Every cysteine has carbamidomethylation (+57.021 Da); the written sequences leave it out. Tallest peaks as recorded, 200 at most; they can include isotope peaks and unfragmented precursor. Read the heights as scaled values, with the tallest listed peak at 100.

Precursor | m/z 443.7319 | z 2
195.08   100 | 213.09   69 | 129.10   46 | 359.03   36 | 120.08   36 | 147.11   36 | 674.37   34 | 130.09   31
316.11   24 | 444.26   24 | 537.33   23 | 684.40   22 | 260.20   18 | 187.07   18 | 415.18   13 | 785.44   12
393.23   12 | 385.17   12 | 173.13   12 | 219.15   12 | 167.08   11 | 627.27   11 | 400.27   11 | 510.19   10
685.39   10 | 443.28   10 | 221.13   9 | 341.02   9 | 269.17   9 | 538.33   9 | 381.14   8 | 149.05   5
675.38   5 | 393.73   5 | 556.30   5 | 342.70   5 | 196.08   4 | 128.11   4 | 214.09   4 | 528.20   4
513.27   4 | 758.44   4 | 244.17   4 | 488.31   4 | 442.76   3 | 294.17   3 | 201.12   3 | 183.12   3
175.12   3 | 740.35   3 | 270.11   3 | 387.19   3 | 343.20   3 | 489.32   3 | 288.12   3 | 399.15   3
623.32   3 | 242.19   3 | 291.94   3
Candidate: TQ(-nh3)GEVELK
Probability correct: 60%
Competing matches: none of these [40%]
Precursor neutral mass: 885.449 Da
Ions assigned: 129.10: y1-H2O, 130.09: y1-NH3, 147.11: y1, 187.07: int. GE, 195.08: b2-H2O, 196.08: b2-H2O isotope, 213.09: b2, 214.09: b2 isotope, 242.19: y2-H2O, 260.20: y2, 270.11: b3, 381.14: b4-H2O, 399.15: b4, 415.18: int. GEVE, 488.31: y4, 627.27: b6, 674.37: y6, 675.38: y6 isotope, 740.35: b7

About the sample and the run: The sample material stems from Arabidopsis thaliana. Recorded for this sample: strain: Col-0; genotype: wild type; material: seedlings (cotyledons); treatment: lincomycin; time: 6 days after sowing; extract: soluble protein fraction. Enzymatic digestion was performed using trypsin. The instrument used was Q Exactive.